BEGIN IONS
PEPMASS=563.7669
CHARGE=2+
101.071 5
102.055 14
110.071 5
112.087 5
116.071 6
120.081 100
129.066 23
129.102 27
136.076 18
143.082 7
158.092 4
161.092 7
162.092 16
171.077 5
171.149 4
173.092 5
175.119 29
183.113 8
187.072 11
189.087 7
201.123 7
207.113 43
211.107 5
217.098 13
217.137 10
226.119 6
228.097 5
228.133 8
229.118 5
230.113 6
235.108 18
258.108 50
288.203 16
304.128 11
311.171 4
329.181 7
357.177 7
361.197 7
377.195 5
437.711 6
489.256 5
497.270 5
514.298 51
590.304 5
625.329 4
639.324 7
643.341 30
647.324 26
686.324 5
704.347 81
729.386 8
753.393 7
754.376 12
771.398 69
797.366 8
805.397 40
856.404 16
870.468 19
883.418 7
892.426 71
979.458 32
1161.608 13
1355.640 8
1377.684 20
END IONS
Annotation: 101.071 is Q immonium, 112.087 is R-17 immonium, 120.081 is F immonium, 158.092 is y1-17, 161.092 is internal ST-28, 171.077 is internal ST-18, 175.119 is y1, 189.087 is internal ST, 207.113 is a2, 217.098 is b2-18, 230.113 is internal TQ, 235.108 is b2, 304.128 is b3-18, 361.197 is y2, 437.711 is y8-18^2, 489.256 is y3, 590.304 is y4, 647.324 is y5, 704.347 is y6, 805.397 is y7, 892.426 is y8, 979.458 is y9
Putative peptide: FSSTGGTQWR - secure, 99%
PTMs: none
Cleavages seen: 9 of 9
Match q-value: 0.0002
Protein match: U-box domain-containing protein (Tb03.25B21.20, Q57XK6)
Taxon: Trypanosoma brucei
Stretches of unproven order: none

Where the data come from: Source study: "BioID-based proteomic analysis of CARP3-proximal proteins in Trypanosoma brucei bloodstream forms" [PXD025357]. The sample under study is from Trypanosoma brucei. The sample: material: cells; time: bloodstream form. Proteins were digested with trypsin. The instrument used was Q Exactive. Fragments with a clear isotope pattern were recalculated as singly charged ions.